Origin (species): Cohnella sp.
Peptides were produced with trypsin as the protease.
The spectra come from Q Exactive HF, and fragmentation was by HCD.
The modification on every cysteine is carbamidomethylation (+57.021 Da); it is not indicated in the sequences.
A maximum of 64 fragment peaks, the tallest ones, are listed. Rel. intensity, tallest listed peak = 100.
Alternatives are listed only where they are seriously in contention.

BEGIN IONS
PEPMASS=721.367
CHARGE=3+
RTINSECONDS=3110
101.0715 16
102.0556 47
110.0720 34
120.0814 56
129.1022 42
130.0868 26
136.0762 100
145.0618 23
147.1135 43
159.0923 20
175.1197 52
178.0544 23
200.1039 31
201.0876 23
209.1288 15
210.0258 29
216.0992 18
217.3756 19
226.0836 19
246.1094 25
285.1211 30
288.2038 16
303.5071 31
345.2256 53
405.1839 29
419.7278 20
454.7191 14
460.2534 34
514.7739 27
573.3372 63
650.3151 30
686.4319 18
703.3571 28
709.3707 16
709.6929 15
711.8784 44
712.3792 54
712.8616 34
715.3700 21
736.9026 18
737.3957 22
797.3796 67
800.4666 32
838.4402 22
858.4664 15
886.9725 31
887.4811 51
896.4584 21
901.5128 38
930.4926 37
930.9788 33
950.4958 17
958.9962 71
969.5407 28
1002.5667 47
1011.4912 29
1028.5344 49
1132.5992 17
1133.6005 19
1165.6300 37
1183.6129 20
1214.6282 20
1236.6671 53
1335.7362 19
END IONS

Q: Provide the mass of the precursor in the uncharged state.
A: Evaluating 3 × (m/z − 1.00728) gives 2161.079 Da.

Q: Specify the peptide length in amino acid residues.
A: 22 residues long.

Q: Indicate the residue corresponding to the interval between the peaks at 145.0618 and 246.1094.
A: A difference of 101.0476 is observed; it matches threonine (T), residue mass 101.0477.

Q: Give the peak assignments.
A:
y1 175.1197
y2 288.2038
y3 345.2256
y4 460.2534
y5 573.3372
y6 686.4319
y7 800.4666
y8 901.5128
y9 1002.5667
y10 1165.6300
y11 1236.6671
y12 1335.7362
y13++ 736.9026
y16++ 858.4664
y17++ 886.9725
y18++ 930.4926
y19++ 958.9962
b2 145.0618
b3 246.1094
y19-NH3++ 950.4958
b4-H2O 285.1211
b10-H2O++ 405.1839
b11-H2O++ 454.7191
prec-H2O+++ 715.3700
int TN 216.0992
imm H 110.0720
imm Y 136.0762
y17++ isotope 887.4811

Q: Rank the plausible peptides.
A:
#1 SGTGSGGSVHVAYTTNLLDGLR (prob. 0.99)